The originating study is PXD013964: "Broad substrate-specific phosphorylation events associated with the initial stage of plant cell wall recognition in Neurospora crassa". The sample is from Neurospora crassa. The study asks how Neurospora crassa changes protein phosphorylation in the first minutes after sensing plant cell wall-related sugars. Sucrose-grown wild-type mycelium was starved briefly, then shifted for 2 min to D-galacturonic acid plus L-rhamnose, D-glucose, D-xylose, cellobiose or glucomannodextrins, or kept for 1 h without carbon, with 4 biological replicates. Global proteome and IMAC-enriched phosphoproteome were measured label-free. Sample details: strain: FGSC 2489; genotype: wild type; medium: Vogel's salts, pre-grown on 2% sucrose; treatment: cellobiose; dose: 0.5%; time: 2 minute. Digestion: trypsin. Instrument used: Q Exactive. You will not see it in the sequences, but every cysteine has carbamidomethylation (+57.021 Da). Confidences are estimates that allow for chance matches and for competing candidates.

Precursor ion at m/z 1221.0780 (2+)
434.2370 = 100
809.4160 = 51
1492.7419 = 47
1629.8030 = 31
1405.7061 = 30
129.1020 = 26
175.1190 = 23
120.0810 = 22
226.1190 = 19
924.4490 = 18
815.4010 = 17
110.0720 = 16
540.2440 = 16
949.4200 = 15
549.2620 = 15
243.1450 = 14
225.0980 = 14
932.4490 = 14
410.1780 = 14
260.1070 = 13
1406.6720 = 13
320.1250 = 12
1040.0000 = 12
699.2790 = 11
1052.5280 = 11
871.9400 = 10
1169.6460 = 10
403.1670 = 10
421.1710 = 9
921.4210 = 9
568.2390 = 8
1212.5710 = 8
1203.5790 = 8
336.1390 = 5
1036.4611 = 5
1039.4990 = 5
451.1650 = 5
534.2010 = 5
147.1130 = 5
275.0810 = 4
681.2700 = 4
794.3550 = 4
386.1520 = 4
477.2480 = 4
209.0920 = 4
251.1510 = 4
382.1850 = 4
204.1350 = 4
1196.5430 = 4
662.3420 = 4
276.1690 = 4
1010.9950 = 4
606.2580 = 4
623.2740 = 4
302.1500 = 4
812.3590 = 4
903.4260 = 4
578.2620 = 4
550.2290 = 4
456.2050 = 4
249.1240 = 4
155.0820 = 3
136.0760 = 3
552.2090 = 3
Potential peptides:
  FTDGFMIHSGQPAKDFIDSATR	high, 99%
Mods: none; Elemental formula: C108H161N29O34S; Calculated monoisotopic mass: 2440.1481 Da; Precursor mass error: -2.7 ppm; Share of listed intensity explained: 79%; Observed mass: 2440.141 Da; Stretches of unproven order: F1-T2, G10-A13, S19-A20
Peak labels:
434.2370 = 100 y4
809.4160 = 51 y7
1492.7419 = 47 y14
1629.8030 = 31 y15
1405.7061 = 30 y13
129.1020 = 26 unknown
175.1190 = 23 y1
120.0810 = 22 imm. F
226.1190 = 19 int QP
924.4490 = 18 y8
815.4010 = 17 y15++
110.0720 = 16 imm. H
540.2440 = 16 a5
949.4200 = 15 b8
549.2620 = 15 y5
243.1450 = 14 unknown
225.0980 = 14 int HS
932.4490 = 14 unknown
410.1780 = 14 int HSGQ
260.1070 = 13 unknown
1406.6720 = 13 unknown
320.1250 = 12 int DGF
1040.0000 = 12 y19++ iso1
699.2790 = 11 b6
1052.5280 = 11 y9
871.9400 = 10 y16++
1169.6460 = 10 unknown
403.1670 = 10 b4-H2O
421.1710 = 9 b4
921.4210 = 9 a8
568.2390 = 8 b5
1212.5710 = 8 prec-NH3++
1203.5790 = 8 y11-NH3
336.1390 = 5 int GFM
1036.4611 = 5 b9
1039.4990 = 5 y19++
451.1650 = 5 int DGFM
534.2010 = 5 unknown
147.1130 = 5 unknown
275.0810 = 4 unknown
681.2700 = 4 b6-H2O
794.3550 = 4 b7-H2O
386.1520 = 4 unknown
477.2480 = 4 unknown
209.0920 = 4 unknown
251.1510 = 4 int IH
382.1850 = 4 unknown
204.1350 = 4 unknown
1196.5430 = 4 unknown
662.3420 = 4 y6
276.1690 = 4 y2
1010.9950 = 4 y18++
606.2580 = 4 unknown
623.2740 = 4 unknown
302.1500 = 4 unknown
812.3590 = 4 b7
903.4260 = 4 unknown
578.2620 = 4 unknown
550.2290 = 4 b5-H2O
456.2050 = 4 unknown
249.1240 = 4 b2
155.0820 = 3 unknown
136.0760 = 3 unknown
552.2090 = 3 unknown